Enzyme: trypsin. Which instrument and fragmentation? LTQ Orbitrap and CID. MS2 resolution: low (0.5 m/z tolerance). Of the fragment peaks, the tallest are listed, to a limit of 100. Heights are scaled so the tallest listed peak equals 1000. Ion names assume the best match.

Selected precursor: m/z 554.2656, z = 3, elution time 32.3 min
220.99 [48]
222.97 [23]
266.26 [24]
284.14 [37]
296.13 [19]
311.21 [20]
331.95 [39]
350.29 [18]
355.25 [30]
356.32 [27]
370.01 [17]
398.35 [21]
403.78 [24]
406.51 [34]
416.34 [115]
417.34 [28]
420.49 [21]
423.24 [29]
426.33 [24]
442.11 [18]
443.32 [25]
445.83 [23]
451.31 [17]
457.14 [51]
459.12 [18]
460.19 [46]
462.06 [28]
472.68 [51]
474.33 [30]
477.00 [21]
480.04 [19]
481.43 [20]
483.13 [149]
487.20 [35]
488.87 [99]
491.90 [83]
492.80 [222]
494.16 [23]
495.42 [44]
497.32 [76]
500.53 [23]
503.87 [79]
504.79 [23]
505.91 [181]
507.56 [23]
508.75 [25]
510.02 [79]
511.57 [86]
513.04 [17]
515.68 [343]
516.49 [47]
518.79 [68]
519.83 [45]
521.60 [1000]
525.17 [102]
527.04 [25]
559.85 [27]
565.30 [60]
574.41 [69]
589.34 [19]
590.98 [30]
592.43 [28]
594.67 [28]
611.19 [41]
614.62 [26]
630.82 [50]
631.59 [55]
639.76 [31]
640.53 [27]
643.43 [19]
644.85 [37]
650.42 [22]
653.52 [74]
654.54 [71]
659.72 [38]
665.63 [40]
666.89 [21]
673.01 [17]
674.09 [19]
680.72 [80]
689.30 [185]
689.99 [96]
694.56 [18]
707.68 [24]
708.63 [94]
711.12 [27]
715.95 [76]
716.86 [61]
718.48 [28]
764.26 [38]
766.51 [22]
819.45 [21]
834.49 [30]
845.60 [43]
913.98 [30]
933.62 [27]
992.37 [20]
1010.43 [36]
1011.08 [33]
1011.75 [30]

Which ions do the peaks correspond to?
[(819.45, "y7"), (511.57, "y9++ +DS"), (689.30, "y13++"), (515.68, "b12++"), (708.63, "y14-H2O++ or y14-NH3++")]

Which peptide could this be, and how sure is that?
GGIGAGARDSTSQC[+57.0215]APR
Assignment confidence: 0.98

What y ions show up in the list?
y7, y9 and y13.

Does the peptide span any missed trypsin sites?
Count: 1. Location: after R8.

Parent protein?
DAZ-associated protein 1 (DAZAP1, A0A3Q1M8V6), residues 21 to 37.